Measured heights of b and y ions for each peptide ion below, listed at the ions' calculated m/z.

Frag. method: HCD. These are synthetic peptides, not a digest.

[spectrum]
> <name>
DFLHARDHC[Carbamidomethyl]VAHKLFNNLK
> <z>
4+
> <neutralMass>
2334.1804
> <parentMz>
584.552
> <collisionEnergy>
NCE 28
│ m/z │ height │ ion │
│ 147.11 │ 22 │ y1 │
│ 260.20 │ 7 │ y2 │
│ 263.10 │ 22 │ b2 │
│ 438.77 │ 19 │ y7^2+ │
│ 487.23 │ 4 │ b12^3+ │
│ 488.28 │ 3 │ y4 │
│ 494.27 │ 8 │ y12^3+ │
│ 496.74 │ 3 │ b8^2+ │
│ 507.30 │ 5 │ y8^2+ │
│ 513.25 │ 5 │ b4 │
│ 529.92 │ 41 │ b13^3+ │
│ 567.62 │ 26 │ b14^3+ │
│ 584.64 │ 100 │ y14^3+ │
│ 608.32 │ 26 │ y15^3+ │
│ 635.35 │ 16 │ y5 │
│ 654.01 │ 61 │ y16^3+ │
│ 661.81 │ 9 │ b11^2+ │
│ 672.37 │ 10 │ y11^2+ │
│ 691.70 │ 54 │ y17^3+ │
│ 692.67 │ 12 │ b17^3+ │
│ 730.37 │ 17 │ b18^3+ │
│ 740.90 │ 5 │ y12^2+ │
│ 748.44 │ 25 │ y6 │
│ 794.38 │ 5 │ b13^2+ │

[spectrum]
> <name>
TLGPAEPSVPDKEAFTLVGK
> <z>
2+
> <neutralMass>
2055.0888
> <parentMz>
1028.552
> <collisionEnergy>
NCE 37
│ m/z │ height │ ion │
│ 147.11 │ 25 │ y1 │
│ 204.13 │ 100 │ y2 │
│ 215.14 │ 36 │ b2 │
│ 272.16 │ 21 │ b3 │
│ 303.20 │ 59 │ y3 │
│ 369.21 │ 5 │ b4 │
│ 416.29 │ 15 │ y4 │
│ 440.25 │ 18 │ b5 │
│ 517.33 │ 25 │ y5 │
│ 569.29 │ 23 │ b6 │
│ 602.83 │ 11 │ y11^2+ │
│ 652.37 │ 3 │ y12^2+ │
│ 661.34 │ 9 │ b13^2+ │
│ 664.40 │ 23 │ y6 │
│ 666.35 │ 5 │ b7 │
│ 735.44 │ 13 │ y7 │
│ 744.41 │ 16 │ y14^2+ │
│ 753.38 │ 24 │ b8 │
│ 770.39 │ 4 │ b15^2+ │
│ 852.45 │ 8 │ b9 │
│ 864.48 │ 14 │ y8 │
│ 992.58 │ 17 │ y9 │
│ 1204.66 │ 81 │ y11 │
│ 1303.73 │ 7 │ y12 │
│ 1390.76 │ 6 │ y13 │
│ 1487.81 │ 52 │ y14 │

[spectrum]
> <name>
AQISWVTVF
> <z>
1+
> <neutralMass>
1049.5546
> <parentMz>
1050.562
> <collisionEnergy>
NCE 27
│ m/z │ height │ ion │
│ 166.09 │ 3 │ y1 │
│ 200.10 │ 89 │ b2 │
│ 265.15 │ 7 │ y2 │
│ 313.19 │ 69 │ b3 │
│ 366.20 │ 12 │ y3 │
│ 400.22 │ 74 │ b4 │
│ 465.27 │ 7 │ y4 │
│ 586.30 │ 77 │ b5 │
│ 685.37 │ 100 │ b6 │
│ 786.41 │ 55 │ b7 │
│ 885.48 │ 31 │ b8 │

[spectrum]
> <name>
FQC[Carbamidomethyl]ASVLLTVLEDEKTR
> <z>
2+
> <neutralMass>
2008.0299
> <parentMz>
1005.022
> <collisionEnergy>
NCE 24
│ m/z │ height │ ion │
│ 175.12 │ 26 │ y1 │
│ 276.13 │ 21 │ b2 │
│ 436.16 │ 24 │ b3 │
│ 533.30 │ 17 │ y4 │
│ 594.23 │ 13 │ b5 │
│ 648.33 │ 15 │ y5 │
│ 777.37 │ 26 │ y6 │
│ 806.39 │ 31 │ b7 │
│ 867.44 │ 66 │ b15^2+ │
│ 867.46 │ 66 │ y15^2+ │
│ 890.46 │ 64 │ y7 │
│ 919.47 │ 31 │ b8 │
│ 989.53 │ 46 │ y8 │
│ 1090.57 │ 100 │ y9 │
│ 1203.66 │ 68 │ y10 │
│ 1316.74 │ 80 │ y11 │
│ 1502.84 │ 49 │ y13 │
│ 1573.88 │ 20 │ y14 │
│ 1733.91 │ 15 │ y15 │

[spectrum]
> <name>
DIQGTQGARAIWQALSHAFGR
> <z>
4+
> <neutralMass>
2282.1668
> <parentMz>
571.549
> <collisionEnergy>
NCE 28
│ m/z │ height │ ion │
│ 229.12 │ 18 │ b2 │
│ 337.67 │ 2 │ y6^2+ │
│ 357.18 │ 5 │ b3 │
│ 379.21 │ 1 │ y3 │
│ 394.21 │ 1 │ y7^2+ │
│ 429.73 │ 3 │ y8^2+ │
│ 450.25 │ 3 │ y4 │
│ 547.63 │ 8 │ y15^3+ │
│ 586.80 │ 5 │ y10^2+ │
│ 587.30 │ 8 │ y5 │
│ 590.32 │ 4 │ y16^3+ │
│ 624.00 │ 8 │ y17^3+ │
│ 643.01 │ 79 │ y18^3+ │
│ 643.34 │ 85 │ y11^2+ │
│ 674.34 │ 11 │ y6 │
│ 685.69 │ 100 │ y19^3+ │
│ 787.42 │ 4 │ y7 │
│ 820.94 │ 2 │ y15^2+ │
│ 858.46 │ 4 │ y8 │
│ 884.97 │ 2 │ y16^2+ │

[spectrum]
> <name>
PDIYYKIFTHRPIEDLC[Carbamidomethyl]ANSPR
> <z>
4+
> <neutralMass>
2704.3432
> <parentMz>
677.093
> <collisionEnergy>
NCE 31
│ m/z │ height │ ion │
│ 175.12 │ 11 │ y1 │
│ 213.09 │ 81 │ b2 │
│ 272.17 │ 15 │ y2 │
│ 326.17 │ 32 │ b3 │
│ 352.66 │ 17 │ y6^2+ │
│ 359.20 │ 23 │ y3 │
│ 409.20 │ 5 │ y7^2+ │
│ 447.24 │ 10 │ b7^2+ │
│ 473.25 │ 67 │ y4 │
│ 489.23 │ 18 │ b4 │
│ 522.26 │ 4 │ y13^3+ │
│ 544.28 │ 100 │ y5 │
│ 591.98 │ 11 │ b14^3+ │
│ 604.97 │ 6 │ y15^3+ │
│ 630.32 │ 56 │ b15^3+ │
│ 636.31 │ 3 │ y11^2+ │
│ 642.66 │ 5 │ y16^3+ │
│ 652.30 │ 14 │ b5 │
│ 668.02 │ 12 │ b16^3+ │
│ 685.36 │ 18 │ y17^3+ │
│ 704.31 │ 76 │ y6 │
│ 714.36 │ 7 │ y12^2+ │
│ 717.88 │ 4 │ b11^2+ │
│ 721.36 │ 6 │ b17^3+ │
│ 739.71 │ 14 │ y18^3+ │
│ 780.39 │ 13 │ b6 │
│ 782.89 │ 29 │ y13^2+ │
│ 794.07 │ 26 │ y19^3+ │
│ 817.40 │ 18 │ y7 │
│ 831.76 │ 31 │ y20^3+ │
│ 833.41 │ 35 │ y14^2+ │
│ 870.10 │ 53 │ y21^3+ │
│ 887.47 │ 11 │ b14^2+ │
│ 893.48 │ 9 │ b7 │
│ 906.94 │ 72 │ y15^2+ │
│ 932.43 │ 6 │ y8 │
│ 944.98 │ 54 │ b15^2+ │
│ 963.49 │ 35 │ y16^2+ │
│ 1001.53 │ 34 │ b16^2+ │
│ 1027.53 │ 13 │ y17^2+ │
│ 1081.54 │ 7 │ b17^2+ │
│ 1109.07 │ 6 │ y18^2+ │
│ 1271.60 │ 5 │ y11 │